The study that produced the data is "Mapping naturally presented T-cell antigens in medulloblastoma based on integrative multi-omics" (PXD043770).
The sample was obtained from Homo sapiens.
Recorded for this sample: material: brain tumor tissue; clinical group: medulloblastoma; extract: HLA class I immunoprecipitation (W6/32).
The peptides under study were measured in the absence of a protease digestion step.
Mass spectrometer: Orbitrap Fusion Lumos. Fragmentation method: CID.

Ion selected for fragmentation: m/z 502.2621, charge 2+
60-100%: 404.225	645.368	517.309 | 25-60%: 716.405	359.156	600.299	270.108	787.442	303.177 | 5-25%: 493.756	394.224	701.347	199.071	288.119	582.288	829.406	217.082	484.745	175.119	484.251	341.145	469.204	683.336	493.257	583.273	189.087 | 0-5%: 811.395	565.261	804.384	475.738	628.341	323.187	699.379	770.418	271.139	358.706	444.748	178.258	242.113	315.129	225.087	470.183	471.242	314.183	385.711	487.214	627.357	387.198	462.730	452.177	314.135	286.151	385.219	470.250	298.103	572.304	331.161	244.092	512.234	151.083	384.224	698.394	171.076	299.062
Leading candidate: DTAAQITQR, 99%
Share of listed intensity explained: 90%
Neutral mass: 1002.510 Da
Residues whose order the peaks leave open: none
Labelled peaks: 175.119 is y1, 189.087 is a2, 199.071 is b2-18, 217.082 is b2, 270.108 is b3-18, 271.139 is internal-AAQ, 286.151 is y2-17, 288.119 is b3, 303.177 is y2, 314.183 is y5-18(2+), 323.187 is y5(2+), 331.161 is a4, 341.145 is b4-18, 358.706 is y6(2+), 359.156 is b4, 384.224 is internal-AAQI, 385.219 is y7-18(2+), 385.711 is y7-17(2+), 387.198 is y3-17, 394.224 is y7(2+), 404.225 is y3, 444.748 is y8(2+), 469.204 is b5-18, 470.183 is b5-17, 487.214 is b5, 493.257 is precursor-18(2+), 517.309 is y4, 572.304 is a6, 582.288 is b6-18, 583.273 is b6-17, 600.299 is b6, 627.357 is y5-18, 628.341 is y5-17, 645.368 is y5, 683.336 is b7-18, 698.394 is y6-18, 699.379 is y6-17, 701.347 is b7, 716.405 is y6, 770.418 is y7-17, 787.442 is y7, 811.395 is b8-18, 829.406 is b8